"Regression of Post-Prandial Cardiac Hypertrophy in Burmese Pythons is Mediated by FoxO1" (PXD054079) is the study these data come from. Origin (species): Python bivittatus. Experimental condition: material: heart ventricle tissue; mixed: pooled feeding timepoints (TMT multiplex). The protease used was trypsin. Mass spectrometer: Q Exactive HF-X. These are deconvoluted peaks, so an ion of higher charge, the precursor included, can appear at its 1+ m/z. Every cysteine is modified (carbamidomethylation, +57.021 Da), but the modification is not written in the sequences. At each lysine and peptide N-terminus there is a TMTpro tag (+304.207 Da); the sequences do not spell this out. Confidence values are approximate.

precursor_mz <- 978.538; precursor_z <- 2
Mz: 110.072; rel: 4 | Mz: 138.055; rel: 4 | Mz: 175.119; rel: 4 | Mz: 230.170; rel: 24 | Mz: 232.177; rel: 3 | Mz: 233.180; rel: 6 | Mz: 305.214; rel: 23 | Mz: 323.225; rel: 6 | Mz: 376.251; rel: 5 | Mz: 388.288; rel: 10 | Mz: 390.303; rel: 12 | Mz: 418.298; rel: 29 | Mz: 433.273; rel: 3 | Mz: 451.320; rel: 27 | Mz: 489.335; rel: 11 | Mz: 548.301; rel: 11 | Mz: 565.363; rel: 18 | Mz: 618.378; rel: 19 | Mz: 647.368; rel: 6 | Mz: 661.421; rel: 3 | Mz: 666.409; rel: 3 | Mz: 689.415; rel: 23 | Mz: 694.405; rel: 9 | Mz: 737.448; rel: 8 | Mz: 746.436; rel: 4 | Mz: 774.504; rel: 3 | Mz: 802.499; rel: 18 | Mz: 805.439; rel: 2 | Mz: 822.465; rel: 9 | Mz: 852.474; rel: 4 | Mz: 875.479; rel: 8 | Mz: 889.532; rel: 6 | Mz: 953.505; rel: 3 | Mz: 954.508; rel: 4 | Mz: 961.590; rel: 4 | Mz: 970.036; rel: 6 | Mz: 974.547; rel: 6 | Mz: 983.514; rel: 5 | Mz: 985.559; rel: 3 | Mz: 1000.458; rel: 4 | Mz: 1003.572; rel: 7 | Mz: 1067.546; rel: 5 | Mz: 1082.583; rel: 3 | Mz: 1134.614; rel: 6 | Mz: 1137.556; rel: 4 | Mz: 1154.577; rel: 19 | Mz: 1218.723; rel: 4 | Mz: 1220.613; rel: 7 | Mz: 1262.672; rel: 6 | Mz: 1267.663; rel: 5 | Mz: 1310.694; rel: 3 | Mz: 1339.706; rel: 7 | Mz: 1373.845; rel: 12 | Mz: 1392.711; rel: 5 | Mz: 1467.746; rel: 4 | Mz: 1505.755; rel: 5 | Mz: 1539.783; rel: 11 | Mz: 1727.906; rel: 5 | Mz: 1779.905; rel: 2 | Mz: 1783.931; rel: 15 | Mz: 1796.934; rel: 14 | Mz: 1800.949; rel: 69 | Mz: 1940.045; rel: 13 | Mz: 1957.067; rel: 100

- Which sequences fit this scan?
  {"IAEAISNMQENK": "99%"}

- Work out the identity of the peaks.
  * 305.214 = cleaved tag
* 390.303 = a1
* 418.298 = b1
* 451.320 = y1
* 489.335 = b2
* 565.363 = y2
* 618.378 = b3
* 661.421 = a4
* 689.415 = b4
* 694.405 = y3
* 774.504 = a5
* 802.499 = b5
* 805.439 = y4-NH3
* 822.465 = y4
* 889.532 = b6
* 953.505 = y5
* 954.508 = y5 isotope
* 985.559 = b7-H2O
* 1003.572 = b7
* 1067.546 = y6
* 1134.614 = b8
* 1137.556 = y7-NH3
* 1154.577 = y7
* 1262.672 = b9
* 1267.663 = y8
* 1467.746 = y10
* 1505.755 = b11

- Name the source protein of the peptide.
  Glypican-1 (GPC1, A0A9F2R7D4), residues 215 to 226.

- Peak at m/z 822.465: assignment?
  What appears at m/z 822.465 is y4, namely the last 4 residues (QENK), charge 1+.

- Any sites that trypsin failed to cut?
  No missed sites.

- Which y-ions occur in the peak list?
  y1, y2, y3, y4, y5, y6, y7, y8 and y10.